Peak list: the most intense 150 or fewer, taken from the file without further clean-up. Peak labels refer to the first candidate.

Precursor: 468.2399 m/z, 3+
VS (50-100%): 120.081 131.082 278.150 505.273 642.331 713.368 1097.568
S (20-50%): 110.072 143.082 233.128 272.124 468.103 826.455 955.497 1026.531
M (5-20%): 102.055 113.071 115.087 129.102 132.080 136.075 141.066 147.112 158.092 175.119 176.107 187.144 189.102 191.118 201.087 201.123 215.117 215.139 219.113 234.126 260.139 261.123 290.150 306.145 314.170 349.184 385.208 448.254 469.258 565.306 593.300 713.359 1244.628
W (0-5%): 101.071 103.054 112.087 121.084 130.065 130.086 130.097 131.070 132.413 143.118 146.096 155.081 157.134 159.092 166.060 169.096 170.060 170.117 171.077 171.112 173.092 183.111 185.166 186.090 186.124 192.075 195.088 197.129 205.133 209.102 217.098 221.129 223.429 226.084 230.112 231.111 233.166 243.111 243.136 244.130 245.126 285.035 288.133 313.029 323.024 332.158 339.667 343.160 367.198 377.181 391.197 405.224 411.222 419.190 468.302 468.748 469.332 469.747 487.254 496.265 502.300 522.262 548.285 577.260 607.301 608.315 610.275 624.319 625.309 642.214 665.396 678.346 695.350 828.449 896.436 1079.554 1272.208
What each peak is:
175.119 y1 +R
349.184 y3 +SS
448.254 y4 +V
505.273 y5 +G
642.331 y6 +H
713.368 y7 +A
826.455 y8 +I
955.497 y9 +E
1026.531 y10 +A
1097.568 y11 +A
1244.628 y12 +F
306.145 b2 +[Carbamidomethyl]-TF
377.181 b3 +A
577.260 b5 +AE
158.092 y1-NH3
245.126 y2-NH3
332.158 y3-NH3
624.319 y6-H2O
625.309 y6-NH3
695.350 y7-H2O
1079.554 y11-H2O
288.133 b2-H2O
131.082 a1
278.150 a2
115.087 int(AA-CO)
143.082 int(AA)
173.092 int(AE-CO)
191.118 int(FA-CO)
195.088 int(HG)
201.087 int(AE)
209.102 int(AH)
215.139 int(EI-CO)
219.113 int(FA)
243.136 int(EI)
244.130 int(GVS)
272.124 int(AAE)
290.150 int(FAA)
314.170 int(AEI)
385.208 int(AAEI)
419.190 int(FAAE)
102.055 immonium E
110.072 immonium H
112.087 immonium R-NH3
120.081 immonium F
121.084 immonium F 13C
Suggested sequence: [Carbamidomethyl]-TFAAEIAHGVSSR
Chance of being right: 65%
Neutral mass: 1401.698 Da

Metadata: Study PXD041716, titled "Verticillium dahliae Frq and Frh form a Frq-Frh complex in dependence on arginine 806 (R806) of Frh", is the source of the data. The analysed material came from Verticillium dahliae JR2. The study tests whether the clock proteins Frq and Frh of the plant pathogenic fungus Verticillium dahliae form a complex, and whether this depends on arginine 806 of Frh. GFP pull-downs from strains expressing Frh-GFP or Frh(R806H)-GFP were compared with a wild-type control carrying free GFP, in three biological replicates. Experimental condition: strain: JR2; material: mycelium; medium: simulated xylem medium; time: 2 days; extract: GFP pull-down eluate. Digested with trypsin. Tandem mass spectra were obtained on Q Exactive HF. Charge deconvolution was applied to those fragments whose charge was readable.